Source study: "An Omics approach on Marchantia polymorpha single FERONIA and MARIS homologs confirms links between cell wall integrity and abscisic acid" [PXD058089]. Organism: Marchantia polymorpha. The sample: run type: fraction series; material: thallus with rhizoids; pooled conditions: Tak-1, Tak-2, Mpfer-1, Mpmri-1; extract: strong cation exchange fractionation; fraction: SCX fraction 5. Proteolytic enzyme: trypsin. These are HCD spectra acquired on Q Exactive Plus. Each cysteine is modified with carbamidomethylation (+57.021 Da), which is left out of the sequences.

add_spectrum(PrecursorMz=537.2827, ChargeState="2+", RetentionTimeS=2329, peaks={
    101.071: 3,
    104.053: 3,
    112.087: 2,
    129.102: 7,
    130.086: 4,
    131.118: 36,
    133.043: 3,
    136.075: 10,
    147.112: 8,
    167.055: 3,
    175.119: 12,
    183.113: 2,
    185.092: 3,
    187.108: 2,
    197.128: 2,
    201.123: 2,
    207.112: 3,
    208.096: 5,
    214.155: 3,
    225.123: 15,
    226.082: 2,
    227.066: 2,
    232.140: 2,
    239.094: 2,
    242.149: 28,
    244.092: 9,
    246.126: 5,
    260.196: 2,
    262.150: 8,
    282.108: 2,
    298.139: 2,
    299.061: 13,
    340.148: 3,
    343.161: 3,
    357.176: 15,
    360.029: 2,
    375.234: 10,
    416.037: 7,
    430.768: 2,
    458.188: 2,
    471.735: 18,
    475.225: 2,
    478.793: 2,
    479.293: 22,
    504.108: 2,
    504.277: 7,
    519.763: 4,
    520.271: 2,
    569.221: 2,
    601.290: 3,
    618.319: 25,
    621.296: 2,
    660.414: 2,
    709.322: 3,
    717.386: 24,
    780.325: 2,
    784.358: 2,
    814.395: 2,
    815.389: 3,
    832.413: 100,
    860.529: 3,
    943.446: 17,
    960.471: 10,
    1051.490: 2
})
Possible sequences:
#1 LQDVNELSR	99%
Modifications: none
Chemical formula: C44H76N14O17
Theoretical neutral mass: 1072.5513 Da
Precursor error: -0.4 ppm
Cleavages seen: 8 of 8
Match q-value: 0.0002
Organism: Marchantia polymorpha
Observed mass: 1072.551 Da
Order not shown by the fragments: none
What each peak is: 101.071 -> imm. Q, 112.087 -> imm. R-NH3, 175.119 -> y1, 183.113 -> int LS-H2O, 201.123 -> int LS, 214.155 -> a2, 225.123 -> b2-NH3, 242.149 -> b2, 244.092 -> int QD, 262.150 -> y2, 340.148 -> b3-NH3, 343.161 -> int QDV, 357.176 -> b3, 375.234 -> y3, 458.188 -> int DVNE, 471.735 -> y8-H2O²⁺, 504.277 -> y4, 601.290 -> y5-NH3, 618.319 -> y5, 717.386 -> y6, 814.395 -> y7-H2O, 815.389 -> y7-NH3, 832.413 -> y7, 943.446 -> y8-NH3, 960.471 -> y8